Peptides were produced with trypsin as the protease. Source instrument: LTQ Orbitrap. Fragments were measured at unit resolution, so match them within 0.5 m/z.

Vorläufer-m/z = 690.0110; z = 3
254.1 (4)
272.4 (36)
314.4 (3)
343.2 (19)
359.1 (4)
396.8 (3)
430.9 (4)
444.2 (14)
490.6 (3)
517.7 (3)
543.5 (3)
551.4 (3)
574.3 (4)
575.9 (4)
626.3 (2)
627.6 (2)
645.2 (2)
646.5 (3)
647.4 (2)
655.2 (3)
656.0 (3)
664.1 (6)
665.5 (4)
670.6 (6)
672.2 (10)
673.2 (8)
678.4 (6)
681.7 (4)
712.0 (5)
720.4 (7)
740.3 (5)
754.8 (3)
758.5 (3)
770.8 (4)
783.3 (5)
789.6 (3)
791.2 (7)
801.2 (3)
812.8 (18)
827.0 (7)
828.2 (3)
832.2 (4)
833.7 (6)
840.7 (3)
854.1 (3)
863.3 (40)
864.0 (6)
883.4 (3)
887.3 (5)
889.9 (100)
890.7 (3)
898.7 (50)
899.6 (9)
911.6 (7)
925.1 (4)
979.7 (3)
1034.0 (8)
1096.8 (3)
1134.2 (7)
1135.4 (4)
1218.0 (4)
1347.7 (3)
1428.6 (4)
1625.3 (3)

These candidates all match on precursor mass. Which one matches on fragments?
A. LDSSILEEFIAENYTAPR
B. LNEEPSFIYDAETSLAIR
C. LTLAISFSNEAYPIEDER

A

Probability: 99%
Marked peaks:
272.4	y2
343.2	y3
444.2	y4
656.0	y11^2
720.4	y12^2
833.7	y14^2
758.5	b7
887.3	b8
574.3	b10^2
1347.7	b12
812.8	b14^2
863.3	b15^2
898.7	b16^2
254.1	y2-H2O
740.3	b7-H2O
889.9	b16-H2O^2